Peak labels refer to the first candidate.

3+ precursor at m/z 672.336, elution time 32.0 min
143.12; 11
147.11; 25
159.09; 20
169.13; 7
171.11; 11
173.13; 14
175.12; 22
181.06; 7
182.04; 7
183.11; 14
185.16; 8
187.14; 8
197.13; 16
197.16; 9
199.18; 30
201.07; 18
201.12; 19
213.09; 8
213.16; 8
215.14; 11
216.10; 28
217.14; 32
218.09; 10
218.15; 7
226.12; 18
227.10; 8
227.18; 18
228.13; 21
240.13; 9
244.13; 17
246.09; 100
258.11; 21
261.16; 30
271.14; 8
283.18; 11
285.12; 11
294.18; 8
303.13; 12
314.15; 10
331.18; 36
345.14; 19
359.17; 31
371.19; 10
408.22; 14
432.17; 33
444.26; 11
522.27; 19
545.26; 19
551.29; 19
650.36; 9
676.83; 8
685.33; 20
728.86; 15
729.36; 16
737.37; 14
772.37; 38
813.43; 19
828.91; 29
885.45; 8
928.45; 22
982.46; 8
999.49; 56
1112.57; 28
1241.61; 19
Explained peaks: 147.11 -> y1, 173.13 -> int LS-CO, 183.11 -> int LS-H2O, 199.18 -> int IL-CO, 201.12 -> int LS, 216.10 -> int SQ, 218.09 -> a3, 227.18 -> int IL, 244.13 -> y2-NH3, 246.09 -> b3, 258.11 -> int QE, 261.16 -> y2, 285.12 -> int SSQ-H2O, 303.13 -> int SSQ, 331.18 -> a4, 345.14 -> int SQE, 359.17 -> b4, 371.19 -> int QEI, 408.22 -> y3, 432.17 -> int SSQE, 522.27 -> y4, 676.83 -> y11-NH3^2, 685.33 -> y5, 728.86 -> y12^2, 729.36 -> y12^2 M+1, 772.37 -> y13^2, 813.43 -> y6, 828.91 -> y14^2, 885.45 -> y15^2, 928.45 -> y7, 982.46 -> y8-NH3, 999.49 -> y8, 1112.57 -> y9, 1241.61 -> y10
First choice: GGMILSSQEIADKYNFNK, probability 99%
PTMs: none
Elemental formula: C88H139N23O29S
Share of listed intensity explained: 68%
Bonds covered: 14 of 17
Species: Roseburia intestinalis
Residues the ladder does not order: G1-M3, S7-Q8

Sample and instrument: The analysed material came from Roseburia intestinalis L1-82. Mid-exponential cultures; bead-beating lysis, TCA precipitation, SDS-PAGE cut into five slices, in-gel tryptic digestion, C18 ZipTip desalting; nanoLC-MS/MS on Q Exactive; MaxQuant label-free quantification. Sample details: strain: L1-82; genome: PRJNA30005; medium: YCFA with 0.5% glucose; time: mid-exponential phase. The digestion used trypsin. Instrument: Q Exactive, HCD.